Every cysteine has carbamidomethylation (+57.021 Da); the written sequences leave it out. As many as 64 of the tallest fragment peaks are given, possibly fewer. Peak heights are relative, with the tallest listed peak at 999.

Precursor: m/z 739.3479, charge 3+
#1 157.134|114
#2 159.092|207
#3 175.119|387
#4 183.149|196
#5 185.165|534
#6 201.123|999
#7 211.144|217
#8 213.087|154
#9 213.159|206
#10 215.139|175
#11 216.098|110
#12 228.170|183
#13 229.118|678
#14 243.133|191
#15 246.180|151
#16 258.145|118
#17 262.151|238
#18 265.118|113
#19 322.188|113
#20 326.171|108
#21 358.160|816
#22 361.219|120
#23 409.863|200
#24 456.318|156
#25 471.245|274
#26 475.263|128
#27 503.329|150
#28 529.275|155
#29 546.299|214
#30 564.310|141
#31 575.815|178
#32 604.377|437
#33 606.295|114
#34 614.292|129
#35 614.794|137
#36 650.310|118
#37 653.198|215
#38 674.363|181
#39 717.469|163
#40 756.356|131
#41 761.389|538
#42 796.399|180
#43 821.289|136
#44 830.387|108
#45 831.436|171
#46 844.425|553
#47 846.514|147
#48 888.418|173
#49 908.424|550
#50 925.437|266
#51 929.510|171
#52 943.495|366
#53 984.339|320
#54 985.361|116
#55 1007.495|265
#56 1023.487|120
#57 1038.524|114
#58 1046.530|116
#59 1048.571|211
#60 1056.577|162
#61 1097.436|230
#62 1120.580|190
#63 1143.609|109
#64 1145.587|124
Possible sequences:
- CN(-nh3)EEHPAYLASDEITTVRK | outside chance, 35%
Observed mass: 2215.022 Da
Explained peaks:
m/z 503.33: y4
m/z 604.38: y5 +T
m/z 1048.57: y9
m/z 653.20: b5
m/z 821.29: b7 +PA
m/z 1097.44: b9 +YL

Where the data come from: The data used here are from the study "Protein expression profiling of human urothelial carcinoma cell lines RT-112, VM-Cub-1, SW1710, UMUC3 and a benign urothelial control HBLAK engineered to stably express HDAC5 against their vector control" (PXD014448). Sample source (organism): Homo sapiens. The sample: strain: UM-UC-3; material: cultured cells; genotype: empty vector control; health: urothelial carcinoma; medium: DMEM GlutaMAX with 10% fetal calf serum. enzyme=trypsin. Instrument: Q Exactive; fragmentation: HCD.